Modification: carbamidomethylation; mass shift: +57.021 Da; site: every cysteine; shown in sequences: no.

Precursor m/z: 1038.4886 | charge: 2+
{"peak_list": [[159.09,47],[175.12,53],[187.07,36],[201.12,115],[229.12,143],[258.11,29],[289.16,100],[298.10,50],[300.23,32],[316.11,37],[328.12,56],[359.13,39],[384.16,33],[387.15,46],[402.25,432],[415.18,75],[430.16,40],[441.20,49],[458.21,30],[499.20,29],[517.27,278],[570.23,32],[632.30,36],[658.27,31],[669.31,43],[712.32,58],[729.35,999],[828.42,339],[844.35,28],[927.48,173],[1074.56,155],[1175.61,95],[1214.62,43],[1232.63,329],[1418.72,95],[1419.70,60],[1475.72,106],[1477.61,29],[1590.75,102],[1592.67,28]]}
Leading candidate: VEADAN(+0.98)GWGTFVVPDDIGGR - secure, 99%
Mods: deamidation on N6; Elemental formula: C91H134N24O32; Monoisotopic mass: 2074.9596 Da; Precursor error: +1.5 ppm; Intensity explained: 89%; Bond coverage: 16 of 19; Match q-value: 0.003; Protein's organism: Streptococcus pneumoniae; Neutral mass: 2074.963 Da
Annotated peaks: W immonium 159.09, y1 175.12, int(AD) 187.07, a2 201.12, b2 229.12, y3 289.16, int(EAD-H2O) 298.10, int(EAD) 316.11, int(EADA) 387.15, y4 402.25, b4 415.18, int(PDDI) 441.20, y5 517.27, y6 632.30, b7 658.27, y7-NH3 712.32, y7 729.35, y8 828.42, b8 844.35, y9 927.48, y10 1074.56, y11 1175.61, y12-H2O 1214.62, y12 1232.63, y13 1418.72, y14 1475.72, y15 1590.75

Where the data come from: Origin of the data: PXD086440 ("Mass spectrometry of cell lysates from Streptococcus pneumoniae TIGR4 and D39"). Species in the dataset: Streptococcus pneumoniae TIGR4 and Streptococcus pneumoniae D39. Recorded for this sample: strain: D39; genotype: wild type; material: cell lysate; extract: size-exclusion fractions 4-5, >10 kDa, SDS-PAGE band. Protease for the digest: trypsin. Spectra were acquired on Q Exactive HF.